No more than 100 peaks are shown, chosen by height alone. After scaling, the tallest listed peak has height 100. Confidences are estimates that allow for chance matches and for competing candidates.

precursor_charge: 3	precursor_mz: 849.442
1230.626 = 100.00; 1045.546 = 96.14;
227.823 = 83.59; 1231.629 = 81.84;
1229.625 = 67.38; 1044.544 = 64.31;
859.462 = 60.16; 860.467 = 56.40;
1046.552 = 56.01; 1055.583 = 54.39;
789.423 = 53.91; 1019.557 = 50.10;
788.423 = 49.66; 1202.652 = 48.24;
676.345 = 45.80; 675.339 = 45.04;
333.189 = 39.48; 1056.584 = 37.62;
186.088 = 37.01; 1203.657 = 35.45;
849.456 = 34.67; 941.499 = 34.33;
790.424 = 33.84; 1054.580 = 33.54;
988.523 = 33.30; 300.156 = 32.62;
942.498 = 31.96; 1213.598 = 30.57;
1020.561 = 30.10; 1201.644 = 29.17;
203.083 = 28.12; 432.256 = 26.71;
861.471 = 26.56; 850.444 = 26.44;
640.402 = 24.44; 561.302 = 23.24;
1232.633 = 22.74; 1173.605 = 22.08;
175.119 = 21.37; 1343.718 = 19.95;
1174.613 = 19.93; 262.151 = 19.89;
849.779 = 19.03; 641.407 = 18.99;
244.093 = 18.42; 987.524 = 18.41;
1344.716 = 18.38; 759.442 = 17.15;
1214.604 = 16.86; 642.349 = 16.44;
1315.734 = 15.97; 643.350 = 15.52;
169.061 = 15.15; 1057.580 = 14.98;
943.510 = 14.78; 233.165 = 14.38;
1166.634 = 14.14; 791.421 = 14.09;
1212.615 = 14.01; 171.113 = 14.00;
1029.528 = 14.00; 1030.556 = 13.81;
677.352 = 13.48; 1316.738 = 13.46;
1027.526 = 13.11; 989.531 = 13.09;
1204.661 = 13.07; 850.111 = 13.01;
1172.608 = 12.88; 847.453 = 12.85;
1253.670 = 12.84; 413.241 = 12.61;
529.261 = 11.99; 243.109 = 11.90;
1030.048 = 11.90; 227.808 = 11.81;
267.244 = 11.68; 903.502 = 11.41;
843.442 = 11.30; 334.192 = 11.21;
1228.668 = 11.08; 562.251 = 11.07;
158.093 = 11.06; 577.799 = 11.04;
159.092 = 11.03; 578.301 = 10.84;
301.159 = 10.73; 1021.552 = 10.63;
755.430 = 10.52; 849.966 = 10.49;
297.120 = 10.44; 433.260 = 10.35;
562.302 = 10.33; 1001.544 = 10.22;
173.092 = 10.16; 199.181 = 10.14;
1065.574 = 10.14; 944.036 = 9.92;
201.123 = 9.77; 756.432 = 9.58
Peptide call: DGVSVAKEVELKDSLENMGASLVR
Match probability: 90%
Mods: none; Formula: C107H184N30O39S; Share of listed intensity explained: 3%; Bond coverage: 3 of 23; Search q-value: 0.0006; Protein: Chaperonin GroEL (groEL, O69289); Position in protein: 51-74; Species: Campylobacter jejuni; Neutral mass: 2545.304 Da; Stretches of unproven order: D1-A6, K7-E16, N17-V23
Fragment assignments:
158.093  y1-NH3+
175.119  y1+
529.261  b6+
843.442  parent-H2O+++
847.453  y8+
Another precursor seems to contribute: ADLLKVNGEIFIGQGQALNEVASR (3+), giving y2+ 262.151, b3+ 300.156, y3+ 333.189, b4+ 413.241, y4+ 432.256, y5+ 561.302, b6+ 640.402, y6+ 675.339, y7+ 788.423, y8+ 859.462, y9+ 987.524, y10+ 1044.544, y11+ 1172.608, y12+ 1229.625

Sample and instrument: Proteins were proteolysed with trypsin. The data come from Orbitrap Exploris 240.